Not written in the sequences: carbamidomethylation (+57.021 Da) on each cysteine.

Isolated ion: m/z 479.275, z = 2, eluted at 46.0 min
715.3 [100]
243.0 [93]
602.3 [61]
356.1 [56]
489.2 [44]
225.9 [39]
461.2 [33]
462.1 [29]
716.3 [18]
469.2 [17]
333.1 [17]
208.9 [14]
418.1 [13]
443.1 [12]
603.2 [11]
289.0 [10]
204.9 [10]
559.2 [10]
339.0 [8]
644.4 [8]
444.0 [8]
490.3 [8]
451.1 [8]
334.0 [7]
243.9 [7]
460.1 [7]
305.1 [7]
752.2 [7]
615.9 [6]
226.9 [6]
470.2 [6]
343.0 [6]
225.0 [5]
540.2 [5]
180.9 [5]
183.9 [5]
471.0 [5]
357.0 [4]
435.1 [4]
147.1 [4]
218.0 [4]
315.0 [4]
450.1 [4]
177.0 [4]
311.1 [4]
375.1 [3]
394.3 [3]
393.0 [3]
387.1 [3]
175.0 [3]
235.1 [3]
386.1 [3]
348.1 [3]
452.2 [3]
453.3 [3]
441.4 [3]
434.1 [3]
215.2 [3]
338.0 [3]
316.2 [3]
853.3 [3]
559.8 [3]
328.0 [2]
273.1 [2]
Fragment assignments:
m/z 147.1: y1
m/z 218.0: y2
m/z 225.0: b2-H2O
m/z 225.9: b2-NH3
m/z 243.0: b2
m/z 289.0: y3
m/z 328.0: a3
m/z 338.0: b3-H2O
m/z 339.0: b3-NH3
m/z 356.1: b3
m/z 357.0: b3 iso1
m/z 418.1: y4
m/z 451.1: b4-H2O
m/z 469.2: b4
m/z 489.2: y5
m/z 490.3: y5 iso1
m/z 540.2: b5
m/z 602.3: y6
m/z 603.2: y6 iso1
m/z 715.3: y7
m/z 716.3: y7 iso1
Match: NQLLAEAAK, confident, 99%
Molecular formula: C41H72N12O14 | Theoretical neutral mass: 956.5291 Da | Matched intensity: 64% | Backbone bonds with an ion: 7 of 8 | Source protein: Multidrug efflux pump subunit AcrB (acrB, P31224) | Taxon: Escherichia coli | Observed mass: 956.535 Da

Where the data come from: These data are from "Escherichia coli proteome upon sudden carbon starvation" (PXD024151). Organism: Escherichia coli. Sample conditions: material: cells. Digestion enzyme: trypsin. Spectra were acquired by CID fragmentation; the instrument was LTQ Orbitrap Elite. Fragments were measured at unit resolution, so match them within 0.5 m/z.